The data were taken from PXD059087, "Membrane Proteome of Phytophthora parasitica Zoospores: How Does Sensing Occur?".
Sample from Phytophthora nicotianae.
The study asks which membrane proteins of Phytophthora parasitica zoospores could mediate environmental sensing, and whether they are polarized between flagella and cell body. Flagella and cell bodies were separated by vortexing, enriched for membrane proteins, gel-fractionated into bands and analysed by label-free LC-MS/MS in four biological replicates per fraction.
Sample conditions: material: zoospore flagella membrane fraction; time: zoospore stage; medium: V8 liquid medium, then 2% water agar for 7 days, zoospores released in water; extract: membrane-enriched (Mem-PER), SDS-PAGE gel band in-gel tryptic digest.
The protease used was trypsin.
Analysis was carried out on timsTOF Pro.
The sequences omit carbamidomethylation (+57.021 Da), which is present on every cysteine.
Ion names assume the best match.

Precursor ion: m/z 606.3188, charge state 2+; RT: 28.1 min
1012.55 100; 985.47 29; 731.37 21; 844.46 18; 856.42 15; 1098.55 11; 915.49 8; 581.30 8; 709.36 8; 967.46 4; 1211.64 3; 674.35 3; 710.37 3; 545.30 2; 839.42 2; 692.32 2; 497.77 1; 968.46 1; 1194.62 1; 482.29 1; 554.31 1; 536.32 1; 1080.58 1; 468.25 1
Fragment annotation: y5 at 581.30 | y6 +Q at 709.36 | y7 +F at 856.42 | y8 +E at 985.47 | y9 +L at 1098.55 | y6-NH3 at 692.32 | y8-H2O at 967.46 | prec at 1211.64
Top hit: ILEFQGYDVK
Confidence: 99%
Competing matches: -
Modified residues: none
Molecular formula: C57H86N12O17
Theoretical neutral mass: 1210.6234 Da
Precursor error: -0.3 ppm
Bonds covered: 5 of 9
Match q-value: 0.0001
Measured neutral mass: 1210.623 Da
Apparently also in the isolation window: SIPALGELEQR [z=2] - y4 at 545.30 | y5 at 674.35 | y6 at 731.37 | y7 at 844.46 | y8 at 915.49 | y9 at 1012.55